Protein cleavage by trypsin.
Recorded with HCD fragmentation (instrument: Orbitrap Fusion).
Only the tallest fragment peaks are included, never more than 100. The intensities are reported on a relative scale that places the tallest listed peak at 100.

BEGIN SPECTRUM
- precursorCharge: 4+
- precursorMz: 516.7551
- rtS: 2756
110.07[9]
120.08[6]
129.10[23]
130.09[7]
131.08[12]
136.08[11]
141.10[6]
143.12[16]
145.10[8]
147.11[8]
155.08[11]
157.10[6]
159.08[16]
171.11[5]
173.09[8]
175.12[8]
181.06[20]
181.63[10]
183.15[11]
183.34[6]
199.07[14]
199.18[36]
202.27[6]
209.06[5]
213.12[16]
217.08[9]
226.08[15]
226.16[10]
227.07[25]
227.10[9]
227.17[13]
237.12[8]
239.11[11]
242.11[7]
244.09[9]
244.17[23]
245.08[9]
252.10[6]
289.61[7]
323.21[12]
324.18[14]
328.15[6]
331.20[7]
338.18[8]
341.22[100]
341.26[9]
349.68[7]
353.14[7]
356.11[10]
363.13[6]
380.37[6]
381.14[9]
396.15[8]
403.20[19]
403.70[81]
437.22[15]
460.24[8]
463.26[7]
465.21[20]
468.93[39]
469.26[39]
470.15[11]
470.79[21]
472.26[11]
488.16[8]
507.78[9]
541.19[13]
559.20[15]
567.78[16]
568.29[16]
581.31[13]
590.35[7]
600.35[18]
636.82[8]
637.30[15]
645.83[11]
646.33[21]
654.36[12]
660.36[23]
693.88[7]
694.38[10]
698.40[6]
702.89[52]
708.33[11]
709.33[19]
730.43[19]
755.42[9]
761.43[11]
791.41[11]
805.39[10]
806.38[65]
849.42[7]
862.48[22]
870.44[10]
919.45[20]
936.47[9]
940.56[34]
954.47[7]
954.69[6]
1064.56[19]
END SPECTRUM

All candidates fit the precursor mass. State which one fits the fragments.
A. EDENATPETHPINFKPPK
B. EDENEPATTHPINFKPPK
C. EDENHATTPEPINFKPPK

It is A, EDENATPETHPINFKPPK. The number of matched b and y ions is 13 for A, 9 for B and 9 for C.

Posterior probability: 0.99
Ion assignments: 110.07 -> Imm-H, 120.08 -> Imm-F, 129.10 -> y1-H2O, 130.09 -> y1-NH3, 147.11 -> y1, 171.11 -> y3^2+, 217.08 -> a2, 226.16 -> y2-H2O, 227.07 -> b2-H2O, 244.17 -> y2, 245.08 -> b2, 323.21 -> y3-H2O, 328.15 -> internal TPE, 341.22 -> y3, 356.11 -> b3-H2O, 465.21 -> internal PETH, 468.93 -> y12^3+, 469.26 -> y12^3+ isotope, 470.15 -> b4-H2O, 470.79 -> y8^2+, 472.26 -> internal PINF, 488.16 -> b4, 541.19 -> b5-H2O, 559.20 -> b5, 600.35 -> internal PINFK, 654.36 -> y11^2+, 693.88 -> y12-H2O^2+, 694.38 -> y12-NH3^2+, 702.89 -> y12^2+, 730.43 -> y6, 940.56 -> y8